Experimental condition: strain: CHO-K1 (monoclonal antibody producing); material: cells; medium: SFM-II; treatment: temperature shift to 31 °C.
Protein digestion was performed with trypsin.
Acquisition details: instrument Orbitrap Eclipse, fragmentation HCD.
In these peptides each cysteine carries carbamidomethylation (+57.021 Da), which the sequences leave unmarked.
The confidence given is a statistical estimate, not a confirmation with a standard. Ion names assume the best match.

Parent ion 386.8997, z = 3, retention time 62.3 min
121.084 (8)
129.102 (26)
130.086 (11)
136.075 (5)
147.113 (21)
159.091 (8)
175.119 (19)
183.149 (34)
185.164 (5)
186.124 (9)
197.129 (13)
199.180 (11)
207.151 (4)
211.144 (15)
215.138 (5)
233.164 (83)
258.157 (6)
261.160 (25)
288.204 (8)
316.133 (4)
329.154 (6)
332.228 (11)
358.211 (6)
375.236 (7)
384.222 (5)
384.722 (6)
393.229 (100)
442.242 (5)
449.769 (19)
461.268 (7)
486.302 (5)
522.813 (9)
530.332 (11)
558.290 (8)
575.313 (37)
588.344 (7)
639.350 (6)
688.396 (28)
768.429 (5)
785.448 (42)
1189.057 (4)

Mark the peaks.
147.113 → y1 +K
332.228 → y3 +GK
461.268 → y4 +E
575.313 → y5 +N
688.396 → y6 +I
785.448 → y7 +P
393.229 → y7 2+
449.769 → y8 2+ +L
261.160 → b2 +FI
129.102 → y1-H2O
130.086 → y1-NH3
558.290 → y5-NH3
768.429 → y7-NH3
384.222 → y7-H2O 2+
233.164 → a2
183.149 → int. LP-CO
186.124 → int. GK
211.144 → int. LP

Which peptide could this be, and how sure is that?
FILPINEGKK, confident